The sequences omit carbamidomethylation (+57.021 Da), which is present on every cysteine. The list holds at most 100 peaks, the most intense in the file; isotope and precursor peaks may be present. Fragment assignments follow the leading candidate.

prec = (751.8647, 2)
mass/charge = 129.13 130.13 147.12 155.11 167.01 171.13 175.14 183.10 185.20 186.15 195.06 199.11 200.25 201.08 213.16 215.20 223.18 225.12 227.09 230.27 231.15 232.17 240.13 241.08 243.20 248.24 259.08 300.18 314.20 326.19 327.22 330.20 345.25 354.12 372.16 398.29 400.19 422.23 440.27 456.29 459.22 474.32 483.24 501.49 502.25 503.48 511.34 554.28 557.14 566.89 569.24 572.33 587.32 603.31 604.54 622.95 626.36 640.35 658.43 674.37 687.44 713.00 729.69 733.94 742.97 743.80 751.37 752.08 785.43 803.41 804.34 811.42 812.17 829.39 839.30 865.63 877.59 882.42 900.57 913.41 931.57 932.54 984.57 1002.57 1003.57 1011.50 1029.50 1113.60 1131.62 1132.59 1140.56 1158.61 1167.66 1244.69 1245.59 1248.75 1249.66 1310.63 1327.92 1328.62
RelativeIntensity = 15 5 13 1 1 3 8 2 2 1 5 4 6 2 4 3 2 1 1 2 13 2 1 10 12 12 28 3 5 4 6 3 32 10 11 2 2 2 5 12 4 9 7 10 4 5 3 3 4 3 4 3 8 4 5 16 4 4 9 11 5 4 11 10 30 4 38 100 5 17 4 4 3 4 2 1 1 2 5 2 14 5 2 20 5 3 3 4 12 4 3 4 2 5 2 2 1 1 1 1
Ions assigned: [(129.13, "y1-H2O"), (147.12, "y1"), (230.27, "y2-H2O"), (231.15, "a2"), (241.08, "b2-H2O"), (248.24, "y2"), (259.08, "b2"), (327.22, "y3-H2O"), (345.25, "y3"), (354.12, "b3-H2O"), (372.16, "b3"), (456.29, "y4-H2O"), (474.32, "y4"), (483.24, "b4-H2O"), (554.28, "b5-H2O"), (572.33, "b5"), (603.31, "y5"), (622.95, "y11++"), (674.37, "y6"), (687.44, "y12++"), (742.97, "prec-H2O++"), (785.43, "y7-H2O"), (803.41, "y7"), (804.34, "y7 isotope"), (811.42, "b7-H2O"), (829.39, "b7"), (882.42, "b8-H2O"), (900.57, "b8"), (913.41, "y8-H2O"), (931.57, "y8"), (932.54, "y8 isotope"), (984.57, "y9-H2O"), (1002.57, "y9"), (1003.57, "y9 isotope"), (1011.50, "b9-H2O"), (1029.50, "b9"), (1113.60, "y10-H2O"), (1131.62, "y10"), (1132.59, "y10 isotope"), (1140.56, "b10-H2O"), (1158.61, "b10"), (1244.69, "y11"), (1245.59, "y11 isotope"), (1328.62, "a12")]
Candidates:
* EELEAKEAEEPTK - 0.99
Precursor error: +0.0 ppm
Explained intensity: 53%
Cleavages seen: 12 of 12
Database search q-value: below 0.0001
Neutral mass: 1501.715 Da

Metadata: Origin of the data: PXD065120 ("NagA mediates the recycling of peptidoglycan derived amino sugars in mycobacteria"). Organism: Mycolicibacterium smegmatis. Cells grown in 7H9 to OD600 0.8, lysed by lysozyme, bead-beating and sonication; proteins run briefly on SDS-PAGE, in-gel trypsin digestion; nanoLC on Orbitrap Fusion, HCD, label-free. Sample conditions: material: whole cells; medium: Middlebrook 7H9; time: mid-exponential phase (OD600 0.8); genotype: wild type. Protein digestion was performed with trypsin. MS/MS acquired on Orbitrap Fusion. Fragment m/z values are accurate only to about 0.5.